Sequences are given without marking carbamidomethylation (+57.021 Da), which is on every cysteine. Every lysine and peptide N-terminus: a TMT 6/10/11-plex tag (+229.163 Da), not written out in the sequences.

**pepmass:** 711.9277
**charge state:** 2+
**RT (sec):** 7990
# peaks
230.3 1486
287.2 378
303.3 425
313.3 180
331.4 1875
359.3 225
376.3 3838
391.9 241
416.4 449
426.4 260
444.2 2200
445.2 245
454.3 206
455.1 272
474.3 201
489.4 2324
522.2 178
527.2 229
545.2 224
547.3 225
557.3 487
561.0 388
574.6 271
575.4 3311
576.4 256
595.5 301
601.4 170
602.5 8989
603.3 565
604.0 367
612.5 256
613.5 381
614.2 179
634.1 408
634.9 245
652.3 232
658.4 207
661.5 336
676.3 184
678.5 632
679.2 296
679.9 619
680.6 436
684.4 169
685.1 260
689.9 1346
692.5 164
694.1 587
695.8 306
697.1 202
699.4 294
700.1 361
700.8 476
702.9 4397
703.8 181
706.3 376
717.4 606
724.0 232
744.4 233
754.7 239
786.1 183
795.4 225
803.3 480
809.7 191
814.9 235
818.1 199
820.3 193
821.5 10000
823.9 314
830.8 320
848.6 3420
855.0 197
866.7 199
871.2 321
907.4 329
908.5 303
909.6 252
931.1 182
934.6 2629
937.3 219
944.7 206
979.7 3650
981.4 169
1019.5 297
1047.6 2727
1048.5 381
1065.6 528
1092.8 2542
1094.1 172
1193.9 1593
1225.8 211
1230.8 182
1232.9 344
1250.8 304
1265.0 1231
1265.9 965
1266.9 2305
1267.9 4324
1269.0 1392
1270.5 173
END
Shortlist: {"TLMMN(deam)LLK": 0.99}
Formula: C58[13C]8H117N11[15N]2O16S2 | Calculated mass: 1421.8392 Da | Source protein: Acetyl-CoA synthetase (PAPYR_1269, A0ABQ8UX06) | Protein positions: 161-168 | Taxon: Paratrimastix pyriformis | Precursor neutral mass: 1421.841 Da | Order taken from the database: none
Fragment assignments:
* 303.3 = a1
* 331.4 = b1
* 376.3 = y1
* 416.4 = a2
* 426.4 = b2-H2O
* 444.2 = b2
* 445.2 = b2 isotope
* 489.4 = y2
* 575.4 = b3
* 576.4 = b3 isotope
* 602.5 = y3
* 603.3 = y3 isotope
* 678.5 = a4
* 702.9 = precursor-H2O(2+)
* 706.3 = b4
* 821.5 = b5
* 848.6 = y5
* 934.6 = b6
* 979.7 = y6
* 1047.6 = b7
* 1048.5 = b7 isotope
* 1092.8 = y7

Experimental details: This sample is of Paratrimastix pyriformis origin. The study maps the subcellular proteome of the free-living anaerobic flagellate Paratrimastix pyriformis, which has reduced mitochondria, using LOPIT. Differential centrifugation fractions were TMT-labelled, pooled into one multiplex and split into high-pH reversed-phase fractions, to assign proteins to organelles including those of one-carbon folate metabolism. Sample details: material: cells; tmt channels: differential centrifugation subcellular fractions (LOPIT). Protease: trypsin. Fragment spectra were generated by CID and measured on Orbitrap Fusion. Fragments were measured at unit resolution, so match them within 0.5 m/z.